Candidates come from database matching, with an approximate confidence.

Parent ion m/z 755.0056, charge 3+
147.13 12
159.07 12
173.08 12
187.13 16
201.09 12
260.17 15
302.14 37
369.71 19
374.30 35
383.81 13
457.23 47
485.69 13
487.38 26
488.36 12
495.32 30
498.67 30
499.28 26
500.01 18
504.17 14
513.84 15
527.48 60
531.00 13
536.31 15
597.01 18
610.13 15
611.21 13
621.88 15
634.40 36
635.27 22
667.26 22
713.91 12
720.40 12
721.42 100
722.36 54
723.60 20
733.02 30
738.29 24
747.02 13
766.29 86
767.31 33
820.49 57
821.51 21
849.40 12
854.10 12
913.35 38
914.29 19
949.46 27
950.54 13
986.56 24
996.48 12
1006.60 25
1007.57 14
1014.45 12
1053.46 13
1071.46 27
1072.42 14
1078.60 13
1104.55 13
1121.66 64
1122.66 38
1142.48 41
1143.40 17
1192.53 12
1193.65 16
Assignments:
y6+: 721.42
b6+: 766.29
y10+: 1121.66
y7+: 820.49
b7++: 457.23
b10+: 1142.48
b7+: 913.35
y10+ isotope: 1122.66
y5+: 634.40
y3+: 374.30
b6+ isotope: 767.31
y8+: 949.46
b9+: 1071.46
y4+: 487.38
y9+: 1006.60
a6+: 738.29
b5+: 667.26
y7+ isotope: 821.51
b7+ isotope: 914.29
y11++: 597.01
b10+ isotope: 1143.40
b4+: 610.13
y2+: 260.17
b9++: 536.31
b9+ isotope: 1072.42
y9+ isotope: 1007.57
y10-NH3+: 1104.55
y8+ isotope: 950.54
b6++: 383.81
b9-H2O+: 1053.46
b8+: 1014.45
y11+: 1192.53
a1+: 201.09
y1+: 147.13
b8-H2O+: 996.48
Possible identities:
#1 C(nem)EHDGVM(ox)TGAN(deam)GEVSFINIK [75%]
#2 none of these [25%]
Neutral mass: 2261.995 Da

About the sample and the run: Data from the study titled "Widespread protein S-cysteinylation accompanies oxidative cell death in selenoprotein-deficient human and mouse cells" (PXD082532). Species listed for the study: Homo sapiens and Mus musculus. Experimental condition: extract: in-gel tryptic digest. Peptides were produced with trypsin as the protease. Peptides were fragmented with HCD and the spectra were recorded on Orbitrap Fusion Lumos. MS2 resolution: low (0.5 m/z tolerance).